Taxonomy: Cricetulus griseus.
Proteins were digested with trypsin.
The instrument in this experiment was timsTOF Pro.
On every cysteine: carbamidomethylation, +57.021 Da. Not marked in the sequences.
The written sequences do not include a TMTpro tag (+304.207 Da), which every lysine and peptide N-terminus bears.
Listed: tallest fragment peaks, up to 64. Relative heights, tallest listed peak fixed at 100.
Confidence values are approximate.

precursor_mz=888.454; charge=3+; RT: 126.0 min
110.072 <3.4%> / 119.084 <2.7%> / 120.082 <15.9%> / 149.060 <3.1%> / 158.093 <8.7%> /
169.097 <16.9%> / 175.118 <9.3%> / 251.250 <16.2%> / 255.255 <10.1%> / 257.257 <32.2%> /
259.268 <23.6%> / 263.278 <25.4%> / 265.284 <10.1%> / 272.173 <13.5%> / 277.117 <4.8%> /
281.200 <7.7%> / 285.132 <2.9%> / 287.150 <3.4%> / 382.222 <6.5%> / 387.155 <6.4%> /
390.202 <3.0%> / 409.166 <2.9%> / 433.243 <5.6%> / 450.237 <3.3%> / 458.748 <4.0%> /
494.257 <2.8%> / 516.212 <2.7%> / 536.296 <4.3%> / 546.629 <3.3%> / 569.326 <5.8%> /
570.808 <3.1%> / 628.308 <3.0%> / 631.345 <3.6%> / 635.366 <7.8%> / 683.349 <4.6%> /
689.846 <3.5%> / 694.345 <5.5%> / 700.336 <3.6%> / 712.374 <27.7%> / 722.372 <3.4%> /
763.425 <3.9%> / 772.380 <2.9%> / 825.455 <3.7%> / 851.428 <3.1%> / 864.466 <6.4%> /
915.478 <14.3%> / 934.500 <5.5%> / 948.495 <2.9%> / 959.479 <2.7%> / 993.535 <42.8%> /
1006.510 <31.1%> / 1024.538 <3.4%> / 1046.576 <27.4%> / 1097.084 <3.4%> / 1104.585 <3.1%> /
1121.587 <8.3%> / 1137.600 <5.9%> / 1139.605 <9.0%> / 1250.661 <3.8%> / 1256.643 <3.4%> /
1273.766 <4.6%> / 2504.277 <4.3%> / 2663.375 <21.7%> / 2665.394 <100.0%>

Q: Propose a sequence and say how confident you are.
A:
  SGSVQTCIFEEQPALPVEDPR	0.90

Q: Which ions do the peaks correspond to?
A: imm F (120.082), y1-NH3 (158.093), y1 (175.118), y2 (272.173), internal-IFE (390.202), b3 (536.296), b4 (635.366), y6-H2O (694.345), y6 (712.374), b5 (763.425), y7 (825.455), b6 (864.466), y9 (993.535), b7-H2O (1006.510), y10-NH3 (1104.585), y10 (1121.587), b8 (1137.600), y11 (1250.661)

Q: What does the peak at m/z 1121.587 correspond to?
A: The peak at m/z 1121.587 belongs to y10, i.e. the last 10 residues (QPALPVEDPR), charge 1+.

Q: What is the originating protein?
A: E3 ubiquitin-protein ligase (Nedd4, A0A9J7FSB8), residues 380 to 400.

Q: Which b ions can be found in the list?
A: b3, b4, b5, b6 and b8.